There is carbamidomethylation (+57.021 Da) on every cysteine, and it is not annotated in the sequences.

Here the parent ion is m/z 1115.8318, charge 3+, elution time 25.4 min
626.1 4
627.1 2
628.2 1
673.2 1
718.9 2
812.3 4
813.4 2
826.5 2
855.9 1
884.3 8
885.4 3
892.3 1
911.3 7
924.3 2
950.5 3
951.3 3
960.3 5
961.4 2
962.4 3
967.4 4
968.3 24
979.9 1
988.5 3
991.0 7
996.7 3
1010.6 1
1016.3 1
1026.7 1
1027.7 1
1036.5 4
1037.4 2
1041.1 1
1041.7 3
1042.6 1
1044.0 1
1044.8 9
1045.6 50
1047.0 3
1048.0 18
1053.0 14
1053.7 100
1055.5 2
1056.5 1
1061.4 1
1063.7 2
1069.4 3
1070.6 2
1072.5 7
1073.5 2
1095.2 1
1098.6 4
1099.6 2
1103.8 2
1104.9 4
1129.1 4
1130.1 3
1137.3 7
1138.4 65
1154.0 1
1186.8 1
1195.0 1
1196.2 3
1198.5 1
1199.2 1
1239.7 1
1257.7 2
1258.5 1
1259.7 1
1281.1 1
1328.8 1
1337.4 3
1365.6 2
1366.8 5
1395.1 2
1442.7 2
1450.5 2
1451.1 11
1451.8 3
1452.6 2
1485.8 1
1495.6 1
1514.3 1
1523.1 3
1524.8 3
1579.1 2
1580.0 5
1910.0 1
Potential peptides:
#1 GMP(ox)GSP(ox)GGP(ox)GNDGKP(ox)GPP(ox)GSQGESGRP(ox)GPP(ox)GPSGPR 0.35
Neutral mass: 3344.474 Da
Labelled peaks: y(31)^2+ = 1451.1 | y(22)^2+ = 1044.8 | b(12) = 1072.5 | y(20)^2+ = 960.3 | y(13)^2+ = 626.1 | y(10) = 950.5 | y(21)^2+ = 988.5 | b(17) = 1524.8 | y(28)^2+ = 1337.4 | b(12) iso1 = 1073.5 | b(12)-17 = 1055.5 | b(12)-17 iso1 = 1056.5

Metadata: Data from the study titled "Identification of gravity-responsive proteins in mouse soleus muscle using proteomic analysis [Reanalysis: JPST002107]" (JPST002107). Organism of origin: Mus musculus. Proteins were cut into peptides with trypsin. Data acquired on LTQ Orbitrap Elite. Fragment masses are of low resolution, good to about 0.5 m/z.